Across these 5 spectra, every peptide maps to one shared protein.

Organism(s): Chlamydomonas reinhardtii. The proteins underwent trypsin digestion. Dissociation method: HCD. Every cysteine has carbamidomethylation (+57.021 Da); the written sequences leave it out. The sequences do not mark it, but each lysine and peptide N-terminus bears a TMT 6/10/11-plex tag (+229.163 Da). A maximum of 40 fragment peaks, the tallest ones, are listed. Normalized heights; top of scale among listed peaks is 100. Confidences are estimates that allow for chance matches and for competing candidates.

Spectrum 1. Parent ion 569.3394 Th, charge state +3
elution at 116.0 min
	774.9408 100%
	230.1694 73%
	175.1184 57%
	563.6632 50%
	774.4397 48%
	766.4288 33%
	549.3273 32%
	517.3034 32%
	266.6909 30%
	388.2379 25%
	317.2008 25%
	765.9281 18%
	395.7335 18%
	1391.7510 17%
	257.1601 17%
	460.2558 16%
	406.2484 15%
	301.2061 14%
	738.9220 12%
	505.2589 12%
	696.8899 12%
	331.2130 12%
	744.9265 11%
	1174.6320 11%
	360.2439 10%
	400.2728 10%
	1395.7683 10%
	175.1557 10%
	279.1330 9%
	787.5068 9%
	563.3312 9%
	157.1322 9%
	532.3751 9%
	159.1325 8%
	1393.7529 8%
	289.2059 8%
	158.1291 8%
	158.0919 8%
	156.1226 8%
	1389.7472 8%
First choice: AKEEEEKR
Estimated probability: 99%
Peak labels: y1 at 175.1184, y2 at 532.3751, y2^2+ at 266.6909, y3^2+ at 331.2130, y4^2+ at 395.7335, y5^2+ at 460.2558, b1 at 301.2061, b3 at 787.5068, b6 at 1174.6320, y1-NH3 at 158.0919, precursor-H2O^3+ at 563.3312, precursor-NH3^3+ at 563.6632, tag ion at 230.1694

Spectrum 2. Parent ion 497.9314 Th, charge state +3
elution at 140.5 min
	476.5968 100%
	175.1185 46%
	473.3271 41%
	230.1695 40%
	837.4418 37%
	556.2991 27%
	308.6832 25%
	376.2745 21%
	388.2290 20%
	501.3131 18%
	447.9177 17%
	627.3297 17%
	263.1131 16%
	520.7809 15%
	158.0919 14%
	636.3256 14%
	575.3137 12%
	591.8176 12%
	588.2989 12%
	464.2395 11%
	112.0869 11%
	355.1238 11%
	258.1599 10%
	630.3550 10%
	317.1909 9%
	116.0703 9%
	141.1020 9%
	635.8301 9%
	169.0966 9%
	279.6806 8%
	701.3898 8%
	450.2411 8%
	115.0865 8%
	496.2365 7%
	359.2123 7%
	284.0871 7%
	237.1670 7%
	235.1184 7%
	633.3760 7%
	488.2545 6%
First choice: EREM(ox)AELAAAR
Estimated probability: 99%
Peak labels: y1 at 175.1185, y3 at 317.1909, y4 at 388.2290, y5 at 501.3131, y6 at 630.3550, y7 at 701.3898, b1 at 359.2123, b2^2+ at 258.1599, b6^2+ at 496.2365, b8^2+ at 588.2989, y1-NH3 at 158.0919, b3-NH3 at 627.3297, precursor-CH4SO^3+ at 476.5968, imm. R-NH3 at 112.0869, tag ion at 230.1695

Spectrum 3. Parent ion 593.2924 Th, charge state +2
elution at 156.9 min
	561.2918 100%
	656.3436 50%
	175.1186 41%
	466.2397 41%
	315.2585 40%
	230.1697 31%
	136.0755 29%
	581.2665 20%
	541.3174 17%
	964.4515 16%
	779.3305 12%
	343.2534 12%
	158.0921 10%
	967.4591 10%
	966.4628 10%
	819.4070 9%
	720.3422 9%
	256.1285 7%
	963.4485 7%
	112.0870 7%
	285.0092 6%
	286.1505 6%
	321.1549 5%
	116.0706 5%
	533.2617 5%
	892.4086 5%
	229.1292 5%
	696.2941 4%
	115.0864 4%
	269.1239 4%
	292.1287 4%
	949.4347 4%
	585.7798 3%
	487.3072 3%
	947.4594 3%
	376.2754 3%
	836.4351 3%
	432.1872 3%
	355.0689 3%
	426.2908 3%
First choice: IM(ox)DDYQR
Estimated probability: 99%
Peak labels: y1 at 175.1186, y3 at 466.2397, y4 at 581.2665, y5 at 696.2941, b1 at 343.2534, b4 at 720.3422, y1-NH3 at 158.0921, y2-NH3 at 286.1505, y6-CH4SO at 779.3305, b2-CH4SO at 426.2908, b3-CH4SO at 541.3174, b4-CH4SO at 656.3436, b5-CH4SO at 819.4070, b6-CH4SO at 947.4594, a1 at 315.2585, precursor-CH4SO^2+ at 561.2918, imm. R-NH3 at 112.0870, imm. Y at 136.0755, tag ion at 230.1697

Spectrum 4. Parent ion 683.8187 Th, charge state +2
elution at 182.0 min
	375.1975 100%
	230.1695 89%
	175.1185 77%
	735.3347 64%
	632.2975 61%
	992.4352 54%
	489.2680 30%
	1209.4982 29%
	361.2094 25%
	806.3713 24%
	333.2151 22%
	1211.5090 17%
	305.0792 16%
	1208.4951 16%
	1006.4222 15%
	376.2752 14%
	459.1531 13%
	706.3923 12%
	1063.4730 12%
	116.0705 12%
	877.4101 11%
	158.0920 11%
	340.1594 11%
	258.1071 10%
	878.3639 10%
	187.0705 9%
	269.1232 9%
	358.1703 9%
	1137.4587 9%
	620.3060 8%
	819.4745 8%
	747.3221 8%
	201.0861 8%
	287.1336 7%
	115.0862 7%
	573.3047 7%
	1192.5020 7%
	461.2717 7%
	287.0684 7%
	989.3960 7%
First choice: MQMDAADAER
Estimated probability: 99%
Peak labels: y1 at 175.1185, y3 at 375.1975, y6 at 632.2975, y7 at 747.3221, y8 at 878.3639, y9 at 1006.4222, b1 at 361.2094, b2 at 489.2680, b3 at 620.3060, b4 at 735.3347, b5 at 806.3713, b6 at 877.4101, b7 at 992.4352, b8 at 1063.4730, y1-NH3 at 158.0920, y2-NH3 at 287.1336, y3-NH3 at 358.1703, y9-NH3 at 989.3960, a1 at 333.2151, a2 at 461.2717, int(DA) at 187.0705, int(AE) at 201.0861, int(DAA) at 258.1071, tag ion at 230.1695

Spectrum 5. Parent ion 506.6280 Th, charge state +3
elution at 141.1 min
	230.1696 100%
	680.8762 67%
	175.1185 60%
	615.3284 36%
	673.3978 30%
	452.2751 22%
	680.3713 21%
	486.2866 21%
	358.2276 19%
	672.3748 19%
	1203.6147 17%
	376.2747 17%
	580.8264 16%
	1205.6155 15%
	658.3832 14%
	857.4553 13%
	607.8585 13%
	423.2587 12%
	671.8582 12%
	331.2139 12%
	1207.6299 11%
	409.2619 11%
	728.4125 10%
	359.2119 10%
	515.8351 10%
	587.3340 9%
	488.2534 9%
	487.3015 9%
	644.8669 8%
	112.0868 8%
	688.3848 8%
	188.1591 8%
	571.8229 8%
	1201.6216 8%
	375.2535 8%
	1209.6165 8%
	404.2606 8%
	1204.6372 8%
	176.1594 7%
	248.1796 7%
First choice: QQELEKER
Estimated probability: 99%
Peak labels: y1 at 175.1185, y3^2+ at 331.2139, y5^2+ at 452.2751, y7^2+ at 580.8264, b1 at 358.2276, b2 at 486.2866, b3 at 615.3284, b4 at 728.4125, b5 at 857.4553, b6^2+ at 607.8585, b7^2+ at 672.3748, y7-H2O^2+ at 571.8229, a3 at 587.3340, imm. R-NH3 at 112.0868, tag ion at 230.1696

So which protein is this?
Flagellar associated protein (CHLRE_03g171900v5, A0A2K3DX53).

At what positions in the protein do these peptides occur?
AKEEEEKR (253-260), MQMDAADAER (299-308), QQELEKER (379-386), EREMAELAAAR (414-424), IMDDYQR (464-470).

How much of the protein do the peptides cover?
They account for 44 of the protein's 535 residues (8%).